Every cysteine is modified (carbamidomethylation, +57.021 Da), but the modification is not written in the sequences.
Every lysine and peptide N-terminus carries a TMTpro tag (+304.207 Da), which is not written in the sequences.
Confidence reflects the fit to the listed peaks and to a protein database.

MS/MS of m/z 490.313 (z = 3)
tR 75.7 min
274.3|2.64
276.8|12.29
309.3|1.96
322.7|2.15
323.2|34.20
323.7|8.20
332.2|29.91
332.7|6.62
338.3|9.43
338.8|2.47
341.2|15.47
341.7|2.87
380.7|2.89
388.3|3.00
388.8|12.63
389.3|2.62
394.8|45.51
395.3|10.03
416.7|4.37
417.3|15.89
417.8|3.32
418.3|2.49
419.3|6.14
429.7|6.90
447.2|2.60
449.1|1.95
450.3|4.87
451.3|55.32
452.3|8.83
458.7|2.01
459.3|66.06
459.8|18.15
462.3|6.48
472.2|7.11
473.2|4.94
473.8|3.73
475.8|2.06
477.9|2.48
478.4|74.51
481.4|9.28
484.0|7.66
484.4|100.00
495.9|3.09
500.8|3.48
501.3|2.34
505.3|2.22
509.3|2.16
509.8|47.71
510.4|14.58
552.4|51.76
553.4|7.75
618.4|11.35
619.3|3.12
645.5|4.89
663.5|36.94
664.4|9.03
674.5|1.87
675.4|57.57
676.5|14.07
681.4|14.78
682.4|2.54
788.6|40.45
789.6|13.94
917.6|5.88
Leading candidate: LSLGIETK
Posterior probability: 0.99
Molecular formula: C54[13C]14H119N11[15N]4O19
Theoretical neutral mass: 1467.9158 Da
Bonds covered: 6 of 7
Source protein: Chaperone protein DnaK (dnaK, A0ABY3WRG9)
Residues: 373-380
Precursor neutral mass: 1467.917 Da
Identified fragments:
276.8  y2^2
338.3  b4^2
341.2  y3^2
388.8  y4-H2O^2
394.8  b5^2
417.3  y5-H2O^2
451.3  y1
452.3  y1 isotope
459.3  b6^2
484.4  parent-H2O^3
505.3  b2
509.8  b7^2
552.4  y2
553.4  y2 isotope
618.4  b3
619.3  b3 isotope
663.5  y3-H2O
675.4  b4
676.5  b4 isotope
681.4  y3
682.4  y3 isotope
788.6  b5
789.6  b5 isotope
917.6  b6

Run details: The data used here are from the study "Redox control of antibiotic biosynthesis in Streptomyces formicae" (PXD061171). Sample: Streptomyces formicae. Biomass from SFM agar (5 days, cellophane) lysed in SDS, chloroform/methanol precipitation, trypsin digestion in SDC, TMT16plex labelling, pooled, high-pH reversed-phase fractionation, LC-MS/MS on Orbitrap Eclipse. Recorded for this sample: material: whole-cell biomass; medium: SFM agar; time: 5 days growth. The digest was prepared with trypsin. The instrument was Orbitrap Eclipse, and the fragmentation method was CID. Expect fragment mass errors of up to 0.5 m/z.